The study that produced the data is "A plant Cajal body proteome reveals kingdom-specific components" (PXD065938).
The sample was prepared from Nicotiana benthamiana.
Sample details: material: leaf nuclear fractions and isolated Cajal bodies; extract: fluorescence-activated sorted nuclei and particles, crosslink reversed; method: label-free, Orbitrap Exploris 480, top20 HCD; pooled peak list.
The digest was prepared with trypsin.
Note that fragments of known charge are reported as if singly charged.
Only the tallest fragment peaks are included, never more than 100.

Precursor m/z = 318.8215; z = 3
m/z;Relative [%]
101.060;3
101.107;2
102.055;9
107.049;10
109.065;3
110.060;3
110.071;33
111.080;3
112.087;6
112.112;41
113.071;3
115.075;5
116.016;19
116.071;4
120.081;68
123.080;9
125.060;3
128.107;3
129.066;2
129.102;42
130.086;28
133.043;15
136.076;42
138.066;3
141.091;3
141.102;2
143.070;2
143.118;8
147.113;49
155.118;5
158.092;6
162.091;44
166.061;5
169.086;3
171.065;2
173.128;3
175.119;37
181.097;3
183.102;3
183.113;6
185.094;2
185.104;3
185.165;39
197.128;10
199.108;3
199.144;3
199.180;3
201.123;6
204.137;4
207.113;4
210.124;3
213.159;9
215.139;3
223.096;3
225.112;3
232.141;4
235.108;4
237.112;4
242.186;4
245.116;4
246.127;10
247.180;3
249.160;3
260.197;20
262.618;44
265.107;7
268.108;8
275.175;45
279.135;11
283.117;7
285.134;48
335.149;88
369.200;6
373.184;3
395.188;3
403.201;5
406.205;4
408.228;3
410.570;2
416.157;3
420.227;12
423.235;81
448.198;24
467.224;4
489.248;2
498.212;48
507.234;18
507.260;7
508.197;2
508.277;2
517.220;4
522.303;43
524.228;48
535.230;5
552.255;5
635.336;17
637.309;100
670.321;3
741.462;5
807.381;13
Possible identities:
1. FHYSC[Carbamidomethyl]LK, probability 0.99
Modified residues: carbamidomethylation on C5
Molecular formula: C44H63N11O11S
Calculated monoisotopic mass: 953.4429 Da
Backbone bonds with an ion: 6 of 6
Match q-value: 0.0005
Order not fixed by the main ion series: none
Fragment matches: imm K at 101.107, imm H at 110.071, imm F at 120.081, y1-H2O at 129.102, y1-NH3 at 130.086, imm C(cam) at 133.043, imm Y at 136.076, b2^2 at 143.070, y1 at 147.113, y2-H2O at 242.186, y2 at 260.197, b2 at 285.134, y6-H2O^2 at 395.188, y3-NH3 at 403.201, y3 at 420.227, b3 at 448.198, y4-H2O at 489.248, a4 at 507.234, y4 at 507.260, b4-H2O at 517.220, b4 at 535.230, y5 at 670.321, y6 at 807.381